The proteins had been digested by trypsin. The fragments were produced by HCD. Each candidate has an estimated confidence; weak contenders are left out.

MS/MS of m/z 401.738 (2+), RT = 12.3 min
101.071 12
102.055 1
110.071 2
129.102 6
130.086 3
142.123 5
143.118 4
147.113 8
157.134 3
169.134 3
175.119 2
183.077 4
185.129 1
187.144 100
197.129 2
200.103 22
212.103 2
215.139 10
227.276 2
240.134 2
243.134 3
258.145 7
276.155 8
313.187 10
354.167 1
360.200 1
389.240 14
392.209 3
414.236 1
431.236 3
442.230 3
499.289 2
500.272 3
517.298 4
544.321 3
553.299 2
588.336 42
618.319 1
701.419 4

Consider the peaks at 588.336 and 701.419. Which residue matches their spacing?
It works out to 113.083, which fits leucine or isoleucine (L/I) (residue mass 113.084).

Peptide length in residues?
Residues: 7.

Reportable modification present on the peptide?
No, none.

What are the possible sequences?
TIAQLEK
Reliability: 99%

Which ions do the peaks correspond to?
147.113 -> y_1, 276.155 -> y_2, 389.240 -> y_3, 517.298 -> y_4, 588.336 -> y_5, 701.419 -> y_6, 215.139 -> b_2, 414.236 -> b_4, 129.102 -> y_1-H2O, 130.086 -> y_1-NH3, 258.145 -> y_2-H2O, 499.289 -> y_4-H2O, 500.272 -> y_4-NH3, 197.129 -> b_2-H2O, 187.144 -> a_2, 157.134 -> IA-CO internal, 185.129 -> IA internal, 200.103 -> AQ internal, 243.134 -> LE internal, 313.187 -> IAQ internal, 442.230 -> AQLE internal, 101.071 -> Q immonium, 102.055 -> E immonium

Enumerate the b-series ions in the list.
b2 and b4.

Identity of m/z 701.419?
Peak at m/z 701.419, assigned y_6: the last 6 residues (IAQLEK), charge 1+.

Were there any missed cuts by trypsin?
No missed cleavages.